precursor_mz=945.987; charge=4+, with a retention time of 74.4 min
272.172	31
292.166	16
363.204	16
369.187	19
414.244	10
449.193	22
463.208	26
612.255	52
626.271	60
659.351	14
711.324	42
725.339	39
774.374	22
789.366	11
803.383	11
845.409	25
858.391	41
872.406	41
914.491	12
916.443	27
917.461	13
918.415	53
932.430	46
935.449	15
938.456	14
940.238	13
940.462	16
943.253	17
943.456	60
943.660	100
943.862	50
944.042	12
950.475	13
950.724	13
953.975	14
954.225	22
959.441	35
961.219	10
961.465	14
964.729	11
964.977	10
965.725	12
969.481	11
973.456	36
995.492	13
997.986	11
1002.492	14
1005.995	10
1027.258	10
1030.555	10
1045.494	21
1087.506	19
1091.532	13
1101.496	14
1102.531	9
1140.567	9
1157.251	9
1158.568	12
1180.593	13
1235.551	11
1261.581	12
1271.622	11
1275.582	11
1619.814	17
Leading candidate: YKAPGITVIGVNVPHEDFKSQAEAALEAADSSAPAAR
Reliability: probable
Modified residues: none
Elemental formula: C166H262N46O55
Calculated monoisotopic mass: 3779.9119 Da
Matched intensity: 12%
Cleavages seen: 9 of 36
Taxon: Ectocarpus siliculosus
Neutral mass: 3779.919 Da
Order taken from the database: Y1-K2, P4-A25, S31-A33, P34-R37
Matched peaks:
ion	m/z
b2	292.166
b3	363.204
y4	414.244
y7	659.351
y8	774.374
y9	845.409
y10	916.443
y11	1045.494
y12-H2O	1140.567
y12	1158.568

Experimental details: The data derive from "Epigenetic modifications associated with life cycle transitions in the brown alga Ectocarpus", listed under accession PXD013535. Source organism: Ectocarpus siliculosus. Sample details: strain: Ec32; material: histones from isolated nuclei; extract: acid-extracted histones, SDS-PAGE gel band, protease digest. Protease for the digest: trypsin. Measured on Q Exactive HF-X (HCD).